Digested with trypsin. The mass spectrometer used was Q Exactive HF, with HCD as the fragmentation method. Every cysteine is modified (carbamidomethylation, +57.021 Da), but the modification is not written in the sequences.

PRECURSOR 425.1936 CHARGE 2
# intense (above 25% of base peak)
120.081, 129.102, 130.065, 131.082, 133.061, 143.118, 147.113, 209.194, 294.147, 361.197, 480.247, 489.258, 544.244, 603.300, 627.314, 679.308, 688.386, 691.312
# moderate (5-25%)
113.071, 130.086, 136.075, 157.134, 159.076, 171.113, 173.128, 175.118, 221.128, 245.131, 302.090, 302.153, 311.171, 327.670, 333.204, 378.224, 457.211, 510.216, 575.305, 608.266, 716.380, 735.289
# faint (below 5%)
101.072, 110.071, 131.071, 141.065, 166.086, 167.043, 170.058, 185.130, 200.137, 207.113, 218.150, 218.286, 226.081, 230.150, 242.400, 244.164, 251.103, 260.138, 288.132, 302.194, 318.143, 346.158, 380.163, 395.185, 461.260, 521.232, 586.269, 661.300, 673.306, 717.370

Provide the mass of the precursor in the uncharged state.
Neutral mass: 848.373 Da; formula: (m/z − 1.00728) × 2.

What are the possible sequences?
GTFSYM(ox)K
P(correct): 99%

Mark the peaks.
120.08 -> imm. F, 544.24 -> y4, 131.08 -> a2, 480.25 -> y4-64, 627.31 -> y5-64, 129.10 -> y1-18, 294.15 -> y2, 147.11 -> y1, 691.31 -> y5, 457.21 -> y3, 159.08 -> b2, 136.08 -> imm. Y, 130.09 -> y1-17, 288.13 -> b3-18, 230.15 -> y2-64, 673.31 -> y5-18, 346.16 -> y5(2+), 141.07 -> b2-18

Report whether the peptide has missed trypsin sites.
Missed sites: 0.

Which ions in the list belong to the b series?
b2.

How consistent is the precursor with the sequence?
Calculation gives m/z 425.1942, hence an error of -1.4 ppm.

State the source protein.
Alpha-acetolactate decarboxylase (BSQ50_10370, A0A3Q8CCX6, Liquorilactobacillus nagelii), residues 118 to 124; the same sequence is also encoded elsewhere (other genes: 1).